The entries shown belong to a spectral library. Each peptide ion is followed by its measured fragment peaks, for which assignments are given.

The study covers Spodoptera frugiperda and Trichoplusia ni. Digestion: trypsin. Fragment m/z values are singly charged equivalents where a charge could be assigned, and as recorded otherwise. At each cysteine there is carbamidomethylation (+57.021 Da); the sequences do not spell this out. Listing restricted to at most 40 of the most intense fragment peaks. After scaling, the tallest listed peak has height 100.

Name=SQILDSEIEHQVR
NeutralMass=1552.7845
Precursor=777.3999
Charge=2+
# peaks
peak(128.523, 1) peak(175.119, 7)(y1) peak(181.061, 7) peak(188.103, 3)(a2) peak(199.072, 3)(b2-17) peak(199.180, 3) peak(216.098, 93)(b2) peak(231.276, 2)
peak(274.187, 2)(y2) peak(316.682, 2) peak(329.181, 29)(b3) peak(402.249, 6)(y3) peak(445.194, 2)(internal-LDSE) peak(460.869, 2) peak(539.308, 16)(y4) peak(540.299, 2)
peak(556.772, 2)(y9^2) peak(557.281, 3) peak(668.350, 17)(y5) peak(759.388, 3) peak(781.431, 17)(y6) peak(782.445, 6) peak(910.474, 17)(y7) peak(997.508, 56)(y8)
peak(1094.525, 7)(y9-18) peak(1112.536, 86)(y9) peak(1208.619, 3) peak(1225.618, 100)(y10) peak(1271.968, 2) peak(1338.703, 55)(y11) peak(1551.708, 2) peak(1553.795, 21)(precursor)
peak(1559.259, 2)
END
Assignment confidence: high